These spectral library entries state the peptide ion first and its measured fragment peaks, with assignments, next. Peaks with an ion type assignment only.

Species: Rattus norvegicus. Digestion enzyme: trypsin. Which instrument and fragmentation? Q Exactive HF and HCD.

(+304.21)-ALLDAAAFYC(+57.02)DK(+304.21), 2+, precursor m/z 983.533
120.081 185 Imm-F
136.076 185 Imm-Y
214.119 42 int. AAA
305.214 525 whole tag
329.145 47 int. DAAA
348.256 294 a1
376.251 999 b1
439.128 36 int. YC(+57.02)D
451.320 625 y1
461.340 127 a2
489.335 608 b2
566.347 144 y2
574.424 60 a3
602.420 228 b3
717.446 743 b4
726.378 201 y3
760.489 45 a5
788.483 386 b5
831.523 51 a6
859.520 391 b6
889.441 162 y4
930.557 314 b7
1036.509 111 y5
1077.626 64 b8
1107.542 71 y6
1249.621 61 y8
Match confidence: 99%

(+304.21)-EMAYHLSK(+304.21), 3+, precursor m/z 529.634
136.076 479 Imm-Y
223.155 137 int. HL-CO
251.150 136 int. HL
273.134 52 int. YH-CO
301.129 76 int. YH
305.214 290 whole tag
338.182 28 int. HLS
394.751 42 y4^2+
406.262 66 a1
434.257 393 b1
451.320 361 y1
468.732 36 b5^2+
537.302 61 a2
538.352 598 y2
565.297 513 b2
608.340 177 a3
633.425 28 y3-H2O
636.334 999 b3
651.436 261 y3
771.403 260 a4
788.494 39 y4
799.398 610 b4
908.463 25 a5
936.455 25 b5
Match confidence: 99%

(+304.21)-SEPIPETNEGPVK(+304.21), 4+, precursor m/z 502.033
155.081 41 int. GP
199.108 146 int. EP-CO
216.098 57 int. TN
226.082 24 int. NE-H2O
227.102 241 int. EP
244.092 31 int. NE
266.113 22 int. EGP-H2O
283.103 19 int. NEG-H2O
284.124 26 int. EGP
301.114 19 int. NEG
305.214 119 whole tag
310.139 47 int. PET-H2O
324.224 35 y3^2+
328.150 80 int. PET
345.140 25 int. ETN
364.251 29 a1
392.246 191 b1
442.193 67 int. PETN
451.319 582 y1
493.294 163 a2
521.289 999 b2
550.388 122 y2
571.235 22 int. PETNE
618.341 164 b3
628.257 36 int. PETNEG
647.441 117 y3
703.430 71 a4
704.462 117 y4
731.426 85 b4
Match confidence: 99%